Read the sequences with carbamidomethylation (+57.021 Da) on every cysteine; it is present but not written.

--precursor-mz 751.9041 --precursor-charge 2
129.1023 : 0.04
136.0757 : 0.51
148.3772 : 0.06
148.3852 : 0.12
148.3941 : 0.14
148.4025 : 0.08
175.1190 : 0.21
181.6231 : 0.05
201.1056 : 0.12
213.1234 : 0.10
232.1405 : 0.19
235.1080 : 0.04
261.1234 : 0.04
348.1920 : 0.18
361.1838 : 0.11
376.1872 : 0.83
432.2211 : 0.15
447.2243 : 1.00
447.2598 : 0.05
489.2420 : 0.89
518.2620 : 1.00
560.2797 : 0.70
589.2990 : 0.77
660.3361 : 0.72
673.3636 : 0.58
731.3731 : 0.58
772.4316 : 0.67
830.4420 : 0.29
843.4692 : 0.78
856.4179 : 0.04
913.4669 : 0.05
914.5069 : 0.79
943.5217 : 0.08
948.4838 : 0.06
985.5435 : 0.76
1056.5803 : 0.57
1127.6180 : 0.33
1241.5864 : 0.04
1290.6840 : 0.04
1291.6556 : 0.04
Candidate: (+42.01)-GLYAAAAAVLAGAEGR (99%)
Mods: acetylation on the N-terminus
Elemental formula: C66H107N19O21
Bonds covered: 14 of 15
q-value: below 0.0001
Source protein: 28S rRNA (cytosine-C(5))-methyltransferase (Nsun5, A0A8C2LKC7)
Protein's organism: Cricetulus griseus
Residues the ladder does not order: G1-L2
What each peak is:
* 136.0757 = immonium Y
* 175.1190 = y1
* 213.1234 = b2
* 232.1405 = y2
* 235.1080 = internal YA
* 348.1920 = a3
* 361.1838 = y3
* 376.1872 = b3
* 432.2211 = y4
* 447.2243 = b4
* 489.2420 = y5
* 518.2620 = b5
* 560.2797 = y6
* 589.2990 = b6
* 660.3361 = b7
* 673.3636 = y7
* 731.3731 = b8
* 772.4316 = y8
* 830.4420 = b9
* 843.4692 = y9
* 914.5069 = y10
* 943.5217 = b10
* 985.5435 = y11
* 1056.5803 = y12
* 1127.6180 = y13
* 1290.6840 = y14

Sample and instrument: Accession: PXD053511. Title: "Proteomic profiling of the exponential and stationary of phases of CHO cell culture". Species sampled: Cricetulus griseus. Protease used: trypsin. Precursors were fragmented using HCD; instrument: Orbitrap Eclipse.